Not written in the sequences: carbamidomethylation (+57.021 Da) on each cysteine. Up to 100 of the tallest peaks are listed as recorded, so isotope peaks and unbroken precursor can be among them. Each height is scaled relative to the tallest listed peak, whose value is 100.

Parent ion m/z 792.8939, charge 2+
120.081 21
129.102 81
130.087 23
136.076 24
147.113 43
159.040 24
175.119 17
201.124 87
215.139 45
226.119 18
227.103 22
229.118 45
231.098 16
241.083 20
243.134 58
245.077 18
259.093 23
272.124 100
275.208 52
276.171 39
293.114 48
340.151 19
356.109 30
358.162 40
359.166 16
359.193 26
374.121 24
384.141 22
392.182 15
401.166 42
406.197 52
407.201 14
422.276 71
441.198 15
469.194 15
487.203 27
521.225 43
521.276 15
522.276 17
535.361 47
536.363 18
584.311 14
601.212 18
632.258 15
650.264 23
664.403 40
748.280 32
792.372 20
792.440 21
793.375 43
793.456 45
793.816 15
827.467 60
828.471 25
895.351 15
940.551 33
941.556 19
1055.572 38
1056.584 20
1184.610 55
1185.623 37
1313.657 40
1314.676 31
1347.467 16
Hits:
- (carb)-DLEEDLYELFKK [0.99]
PTMs: carbamylation on the N-terminus
Calculated monoisotopic mass: 1583.7719 Da
Explained intensity: 77%
Cleavages seen: 11 of 11
Protein: Phosphatidylinositol 4-kinase type 2-alpha (PI4K2A, Q9BTU6)
Position in protein: 396-407
Taxon: Homo sapiens
Observed mass: 1583.773 Da
Order not shown by the fragments: none
Assigned peaks:
* 120.081 = imm. F
* 129.102 = y1-H2O
* 130.087 = y1-NH3
* 136.076 = imm. Y
* 147.113 = y1
* 159.040 = b1
* 201.124 = internal-DL-CO
* 215.139 = internal-LE-CO
* 229.118 = internal-DL
* 231.098 = internal-EE-CO
* 241.083 = internal-EE-H2O
* 243.134 = internal-LE
* 245.077 = internal-ED
* 259.093 = internal-EE
* 272.124 = b2
* 275.208 = y2
* 276.171 = internal-FK
* 293.114 = internal-YE
* 340.151 = internal-EDL-H2O
* 356.109 = internal-EED-H2O
* 358.162 = internal-EDL
* 359.166 = internal-EDL isotope
* 374.121 = internal-EED
* 392.182 = internal-DLY
* 401.166 = b3
* 406.197 = internal-LYE
* 407.201 = internal-LYE isotope
* 422.276 = y3
* 487.203 = internal-LEED
* 521.225 = internal-EDLY
* 535.361 = y4
* 536.363 = y4 isotope
* 664.403 = y5
* 827.467 = y6
* 828.471 = y6 isotope
* 940.551 = y7
* 941.556 = y7 isotope
* 1055.572 = y8
* 1056.584 = y8 isotope
* 1184.610 = y9
* 1185.623 = y9 isotope
* 1313.657 = y10

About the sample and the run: The sample was taken from Homo sapiens. Recorded for this sample: clinical group: histologically normal; time: adult; material: CD4+ T cells; extract: basic reversed-phase peptide fractionation; method: basic reversed-phase fractionation, LTQ Orbitrap Elite; fraction: 06. The digest was prepared with trypsin. Fragmentation by HCD.